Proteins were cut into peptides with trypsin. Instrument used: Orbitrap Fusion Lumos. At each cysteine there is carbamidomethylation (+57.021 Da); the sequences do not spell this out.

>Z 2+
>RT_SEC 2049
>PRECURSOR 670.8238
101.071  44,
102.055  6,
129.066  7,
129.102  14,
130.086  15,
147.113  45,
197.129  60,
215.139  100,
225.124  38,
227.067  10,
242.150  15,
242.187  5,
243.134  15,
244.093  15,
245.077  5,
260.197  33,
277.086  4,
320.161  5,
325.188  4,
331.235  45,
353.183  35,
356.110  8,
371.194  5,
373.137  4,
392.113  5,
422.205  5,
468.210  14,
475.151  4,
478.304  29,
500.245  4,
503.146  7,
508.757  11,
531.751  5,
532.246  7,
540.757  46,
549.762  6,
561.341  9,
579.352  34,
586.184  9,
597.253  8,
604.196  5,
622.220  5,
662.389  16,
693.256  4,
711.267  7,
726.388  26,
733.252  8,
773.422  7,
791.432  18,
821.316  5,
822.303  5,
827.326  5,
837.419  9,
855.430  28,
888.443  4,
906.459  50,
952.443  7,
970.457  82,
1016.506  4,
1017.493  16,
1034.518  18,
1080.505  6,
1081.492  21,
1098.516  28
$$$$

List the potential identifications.
1) ELQDEM(+15.99)TFALK, 0.99

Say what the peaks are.
  101.071 imm. Q
  102.055 a1
  129.102 y1-H2O
  130.086 y1-NH3
  147.113 y1
  215.139 a2
  225.124 b2-H2O
  227.067 int DE-H2O
  242.150 int LQ
  242.187 y2-H2O
  243.134 b2
  244.093 int QD
  245.077 int DE
  260.197 y2
  277.086 int EM(+15.99)
  320.161 int TFA
  331.235 y3
  353.183 b3-H2O
  371.194 b3
  373.137 int QDE
  392.113 int DEM(+15.99)
  468.210 b4-H2O
  478.304 y4
  540.757 y9-H2O++
  549.762 y9++
  561.341 y5-H2O
  579.352 y5
  597.253 b5-H2O
  662.389 y6-CH4SO
  726.388 y6
  791.432 y7-CH4SO
  837.419 y7-H2O
  855.430 y7
  906.459 y8-CH4SO
  952.443 y8-H2O
  970.457 y8
  1034.518 y9-CH4SO
  1080.505 y9-H2O
  1081.492 y9-NH3
  1098.516 y9

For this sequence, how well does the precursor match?
That is an error of +0.1 ppm, since the calculated m/z is 670.8238.

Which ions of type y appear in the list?
y1, y2, y3, y4, y5, y6, y7, y8 and y9.